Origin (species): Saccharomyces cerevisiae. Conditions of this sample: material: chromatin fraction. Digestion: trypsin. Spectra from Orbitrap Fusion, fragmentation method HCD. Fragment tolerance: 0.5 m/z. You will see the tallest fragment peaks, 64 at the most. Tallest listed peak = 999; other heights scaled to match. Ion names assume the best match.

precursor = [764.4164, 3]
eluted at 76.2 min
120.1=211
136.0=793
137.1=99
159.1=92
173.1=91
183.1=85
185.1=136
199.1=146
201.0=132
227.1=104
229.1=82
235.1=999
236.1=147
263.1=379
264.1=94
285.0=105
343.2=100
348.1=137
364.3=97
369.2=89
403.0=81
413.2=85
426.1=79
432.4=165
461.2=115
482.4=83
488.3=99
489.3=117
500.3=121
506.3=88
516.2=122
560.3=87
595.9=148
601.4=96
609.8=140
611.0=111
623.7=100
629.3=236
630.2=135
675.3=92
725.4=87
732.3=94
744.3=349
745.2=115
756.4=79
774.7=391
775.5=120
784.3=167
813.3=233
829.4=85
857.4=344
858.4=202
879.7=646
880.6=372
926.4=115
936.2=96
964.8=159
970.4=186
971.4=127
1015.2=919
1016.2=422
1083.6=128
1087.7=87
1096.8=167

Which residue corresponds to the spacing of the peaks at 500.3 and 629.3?
Gap: 129.0 | Match: glutamate (E) | Residue mass: 129.0

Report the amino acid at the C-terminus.
That is arginine (R).

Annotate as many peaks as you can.
235.1 a2, 1015.2 y17++, 136.0 Imm-Y, 879.7 y14++, 774.7 b14++ or y12++, 263.1 b2, 744.3 y5, 857.4 y6, 629.3 y4, 858.4 y6 13C, 970.4 y7, 1096.8 y18++, 964.8 y16++, 595.9 b11-H2O++, 185.1 y1, 1083.6 y8, 971.4 y7 13C, 500.3 y3, 745.2 y5 13C, 936.2 y15++, 159.1 Imm-W, 506.3 a5

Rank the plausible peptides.
1. VYTGIPIHIVDILLDEWER(+10.01), almost certain